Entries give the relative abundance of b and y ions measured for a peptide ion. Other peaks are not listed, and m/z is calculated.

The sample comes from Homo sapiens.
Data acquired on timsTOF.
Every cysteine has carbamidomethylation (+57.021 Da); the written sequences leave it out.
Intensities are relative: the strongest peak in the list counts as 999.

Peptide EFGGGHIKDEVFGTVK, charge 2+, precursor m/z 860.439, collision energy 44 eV
347.229;675 y(3)
404.250;622 y(4)
551.319;631 y(5)
585.242;412 b(6)
650.387;745 y(6)
698.326;412 b(7)
779.430;96 y(7)
826.421;999 b(8)
894.457;464 y(8)
1022.552;482 y(9)
1070.490;605 b(10)
1169.559;193 b(11)
1316.627;237 b(12)
1329.716;96 y(12)

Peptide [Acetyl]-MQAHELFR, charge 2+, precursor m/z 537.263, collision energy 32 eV
302.117;46 b(2)
322.187;538 y(2)
435.271;477 y(3)
510.213;583 b(4)
564.314;999 y(4)
639.255;152 b(5)
701.373;760 y(5)
752.340;441 b(6)
772.410;411 y(6)
899.408;142 b(7)
900.469;710 y(7)

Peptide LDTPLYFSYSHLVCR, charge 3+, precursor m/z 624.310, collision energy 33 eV
330.166;505 b(3)
335.150;327 y(2)
386.200;606 y(6)++
427.219;654 b(4)
434.218;375 y(3)
467.732;654 y(7)++
511.248;345 y(8)++
547.302;172 y(4)
584.782;387 y(9)++
666.314;600 y(10)++
684.361;339 y(5)
722.856;844 y(11)++
771.382;654 y(12)++
771.393;274 y(6)
821.906;565 y(13)++
879.419;999 y(14)++
934.456;250 y(7)
1021.488;256 y(8)
1168.557;262 y(9)
1331.620;220 y(10)
1444.704;54 y(11)

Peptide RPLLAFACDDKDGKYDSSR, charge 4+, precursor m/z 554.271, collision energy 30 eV
276.187;28 b(5)++
314.140;184 y(5)++
349.183;340 y(3)
367.245;679 b(3)
378.188;237 y(6)++
385.240;48 b(7)++
406.698;310 y(7)++
464.210;999 y(4)
464.212;669 y(8)++
480.329;886 b(4)
528.259;337 y(9)++
551.366;923 b(5)
585.773;292 y(10)++
627.273;808 y(5)
643.286;647 y(11)++
698.435;725 b(6)
701.843;169 b(12)++
723.302;936 y(12)++
755.368;269 y(6)
758.820;659 y(13)++
769.472;614 b(7)
794.401;128 b(14)++
812.390;362 y(7)
832.354;785 y(14)++
867.873;186 y(15)++
927.417;229 y(8)
929.503;141 b(8)
1044.530;143 b(9)
1055.512;136 y(9)
1159.556;25 b(10)
1170.539;103 y(10)
1285.566;179 y(11)
1445.596;196 y(12)

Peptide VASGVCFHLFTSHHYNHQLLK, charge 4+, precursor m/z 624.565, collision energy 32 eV
260.197;467 y(2)
501.340;596 y(4)
526.785;880 y(8)++
595.315;999 y(9)++
638.398;522 y(5)
689.355;385 y(11)++
752.441;385 y(6)
762.889;825 y(12)++
819.431;907 y(13)++
872.407;760 b(15)++
887.960;825 y(14)++
915.505;742 y(7)
961.495;760 y(15)++
1041.510;733 y(16)++
1052.564;330 y(8)

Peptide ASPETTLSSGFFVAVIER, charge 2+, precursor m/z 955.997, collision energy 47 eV
304.162;999 y(2)
417.246;999 y(3)
486.219;728 b(5)
516.314;239 y(4)
587.351;718 y(5)
686.420;114 y(6)
700.351;645 b(7)
787.383;437 b(8)
833.488;697 y(7)
931.437;645 b(10)
980.556;468 y(8)
1037.578;978 y(9)
1078.505;437 b(11)
1124.610;895 y(10)
1211.642;562 y(11)
1324.726;270 y(12)
1425.774;239 y(13)

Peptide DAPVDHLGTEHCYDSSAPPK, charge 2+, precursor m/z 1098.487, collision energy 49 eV
341.218;999 y(3)
586.320;692 y(6)
748.362;230 b(7)
1391.590;516 y(12)
1561.695;823 y(14)

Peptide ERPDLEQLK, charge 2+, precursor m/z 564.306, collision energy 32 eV
388.255;603 y(3)
498.231;999 b(4)
517.298;564 y(4)
611.315;574 b(5)
630.382;939 y(5)
740.357;504 b(6)
745.409;841 y(6)
868.416;653 b(7)
981.500;406 b(8)

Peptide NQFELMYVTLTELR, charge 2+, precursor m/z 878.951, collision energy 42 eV
390.177;999 b(3)
518.293;524 y(4)
519.220;110 b(4)
631.377;524 y(5)
732.425;682 y(6)
763.344;268 b(6)
994.557;146 y(8)
1025.476;621 b(8)
1125.597;487 y(9)

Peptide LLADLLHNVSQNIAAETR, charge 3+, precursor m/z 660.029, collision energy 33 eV
276.167;549 y(2)
476.246;416 y(4)
547.283;999 y(5)
659.859;272 b(12)++
660.367;255 y(6)
670.339;450 y(12)++
716.401;439 b(13)++
726.881;500 y(13)++
774.410;427 y(7)
776.466;644 b(7)
876.455;527 y(16)++
890.509;50 b(8)
902.469;194 y(8)
902.484;339 b(17)++
932.997;777 y(17)++
989.501;250 y(9)
1202.612;411 y(11)
1318.711;494 b(12)

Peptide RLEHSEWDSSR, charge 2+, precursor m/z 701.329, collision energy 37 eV
349.183;552 y(3)
399.235;257 b(3)
536.294;580 b(4)
650.289;809 y(5)
752.369;666 b(6)
779.332;733 y(6)
1053.475;999 b(8)

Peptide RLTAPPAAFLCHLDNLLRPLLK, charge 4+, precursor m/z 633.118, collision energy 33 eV
389.732;452 b(8)++
442.277;560 b(4)
470.334;364 y(4)
539.330;830 b(5)
597.882;999 y(10)++
626.435;304 y(5)
666.411;628 y(11)++
707.420;391 b(7)
739.519;405 y(6)
778.457;385 b(8)
802.969;364 y(13)++
876.503;635 y(14)++
925.525;749 b(9)
1038.609;419 b(10)
1194.757;230 y(10)

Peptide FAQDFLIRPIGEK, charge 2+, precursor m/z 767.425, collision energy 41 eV
276.155;408 y(2)
333.177;999 y(3)
347.171;421 b(3)
462.198;641 b(4)
543.314;823 y(5)
609.267;446 b(5)
699.415;918 y(6)
722.351;283 b(6)
812.499;553 y(7)
835.435;346 b(7)
925.583;622 y(8)
991.536;679 b(8)
1072.651;289 y(9)
1088.589;408 b(9)
1187.678;226 y(10)
1201.673;201 b(10)
1315.737;170 y(11)